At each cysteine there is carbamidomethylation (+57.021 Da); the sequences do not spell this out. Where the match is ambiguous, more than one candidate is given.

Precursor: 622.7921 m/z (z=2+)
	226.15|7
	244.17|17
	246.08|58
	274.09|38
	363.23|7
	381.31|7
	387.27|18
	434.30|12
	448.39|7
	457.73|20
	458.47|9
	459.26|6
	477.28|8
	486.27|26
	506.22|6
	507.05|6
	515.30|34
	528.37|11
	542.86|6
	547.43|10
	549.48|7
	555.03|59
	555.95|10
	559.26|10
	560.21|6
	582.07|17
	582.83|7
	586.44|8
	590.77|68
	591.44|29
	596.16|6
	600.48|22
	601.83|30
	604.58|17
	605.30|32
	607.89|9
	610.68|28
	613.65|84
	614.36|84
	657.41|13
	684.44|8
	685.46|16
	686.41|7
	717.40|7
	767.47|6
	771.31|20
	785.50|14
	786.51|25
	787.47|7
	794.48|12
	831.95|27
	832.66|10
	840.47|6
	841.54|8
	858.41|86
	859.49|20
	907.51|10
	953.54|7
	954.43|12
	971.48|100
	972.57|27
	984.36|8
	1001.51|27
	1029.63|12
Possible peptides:
1. CILSNEM(+15.99)HPK, 0.99
Modifications: oxidation on M7
Theoretical neutral mass: 1243.5689 Da
Precursor mass error: +0.6 ppm
Bond coverage: 8 of 9
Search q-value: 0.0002
Observed mass: 1243.570 Da
Ions assigned: 971.48 -> y8, 858.41 -> y7, 613.65 -> prec-H2O++, 246.08 -> a2, 274.09 -> b2, 972.57 -> y8 M+1, 1001.51 -> b8, 486.27 -> y8++, 859.49 -> y7 M+1, 771.31 -> y6, 387.27 -> b3, 244.17 -> y2, 657.41 -> y5, 954.43 -> y8-NH3, 528.37 -> y4, 984.36 -> b8-NH3, 363.23 -> y3-H2O, 226.15 -> y2-H2O, 953.54 -> y8-H2O, 717.40 -> b6, 381.31 -> y3, 840.47 -> y7-H2O, 542.86 -> y9++

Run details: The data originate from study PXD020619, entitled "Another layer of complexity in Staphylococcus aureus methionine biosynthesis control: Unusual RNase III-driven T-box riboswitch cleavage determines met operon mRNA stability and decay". This one is from Staphylococcus aureus subsp. aureus str. Newman. Sample details: strain: Newman; material: cells; medium: chemically defined medium without methionine; treatment: methionine addition after methionine deprivation; dose: 10 mM methionine; time: 60 min after methionine addition; method: Orbitrap Elite, label-free. Peptides were produced with trypsin as the protease. Fragmentation = CID. Expect fragment mass errors of up to 0.5 m/z.